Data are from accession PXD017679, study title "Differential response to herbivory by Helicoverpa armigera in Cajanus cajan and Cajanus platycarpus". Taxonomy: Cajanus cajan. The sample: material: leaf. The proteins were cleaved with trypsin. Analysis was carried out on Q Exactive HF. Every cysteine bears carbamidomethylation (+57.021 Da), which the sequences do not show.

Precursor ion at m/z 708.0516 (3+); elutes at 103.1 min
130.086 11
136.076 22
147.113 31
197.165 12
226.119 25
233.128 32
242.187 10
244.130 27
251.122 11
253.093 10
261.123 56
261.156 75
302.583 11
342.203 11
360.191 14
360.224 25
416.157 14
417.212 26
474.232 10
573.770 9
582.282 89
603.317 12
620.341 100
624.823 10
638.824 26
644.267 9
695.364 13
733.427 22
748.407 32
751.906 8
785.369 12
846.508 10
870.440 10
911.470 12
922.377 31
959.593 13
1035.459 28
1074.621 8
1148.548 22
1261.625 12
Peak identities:
- 147.113: y1
- 261.156: y2
- 360.224: y3
- 620.341: y5
- 733.427: y6
- 846.508: y7
- 959.593: y8
- 1074.621: y9
- 242.187: b2
- 748.407: b6
- 911.470: b7
- 582.282: b9 2+
- 638.824: b10 2+
- 695.364: b11 2+
- 751.906: b12 2+
- 130.086: y1-NH3
- 244.130: y2-NH3
- 603.317: y5-NH3
- 573.770: b9-NH3 2+
- 233.128: PY-CO internal
- 253.093: HD internal
- 261.123: PY internal
- 342.203: DIL internal
- 360.191: PYV internal
- 416.157: DYH internal
- 474.232: PYVN internal
- 136.076: imm Y
Likeliest peptide: KLFMLDYHDILLPYVNK
How sure: 99%
PTMs: none
Calculated mass: 2121.1333 Da
Precursor mass error: -0.1 ppm
Cleavages seen: 11 of 16
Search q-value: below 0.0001